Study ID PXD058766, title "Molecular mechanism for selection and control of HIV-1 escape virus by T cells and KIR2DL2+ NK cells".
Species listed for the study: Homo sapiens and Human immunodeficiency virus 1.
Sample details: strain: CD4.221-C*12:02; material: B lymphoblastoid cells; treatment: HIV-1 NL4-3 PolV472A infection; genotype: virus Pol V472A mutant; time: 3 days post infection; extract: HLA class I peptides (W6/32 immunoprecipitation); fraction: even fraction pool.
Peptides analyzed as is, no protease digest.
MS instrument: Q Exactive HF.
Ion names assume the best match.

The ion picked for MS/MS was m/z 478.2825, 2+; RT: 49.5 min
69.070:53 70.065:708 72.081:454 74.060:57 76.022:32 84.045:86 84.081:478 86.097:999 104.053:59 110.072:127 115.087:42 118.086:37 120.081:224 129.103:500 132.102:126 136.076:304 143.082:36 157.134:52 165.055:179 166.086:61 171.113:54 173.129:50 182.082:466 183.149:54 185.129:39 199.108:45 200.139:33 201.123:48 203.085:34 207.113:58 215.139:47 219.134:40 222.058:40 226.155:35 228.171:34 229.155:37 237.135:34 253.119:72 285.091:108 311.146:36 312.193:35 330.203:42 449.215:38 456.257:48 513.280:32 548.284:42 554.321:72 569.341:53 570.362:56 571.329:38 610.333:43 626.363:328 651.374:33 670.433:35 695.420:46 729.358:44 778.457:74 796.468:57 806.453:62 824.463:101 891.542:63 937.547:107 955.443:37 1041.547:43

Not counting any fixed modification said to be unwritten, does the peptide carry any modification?
No, none.

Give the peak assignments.
132.102 y1+ +L, 330.203 y3+ +PT, 185.129 b2+ +IA, 456.257 b4+ +RD, 569.341 b5+ +L, 626.363 b6+ +G, 824.463 b8+ +PT, 215.139 y2-H2O+, 312.193 y3-H2O+, 806.453 b8-H2O+, 157.134 a2+, 796.468 a8+, 70.065 imm P, 74.060 imm T, 86.097 imm L/I

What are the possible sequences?
IARDLGPTL
Match confidence: high, 99%

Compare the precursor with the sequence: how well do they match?
m/z (calc) = 478.2822; error = +0.6 ppm.

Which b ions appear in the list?
b2, b4, b5, b6 and b8.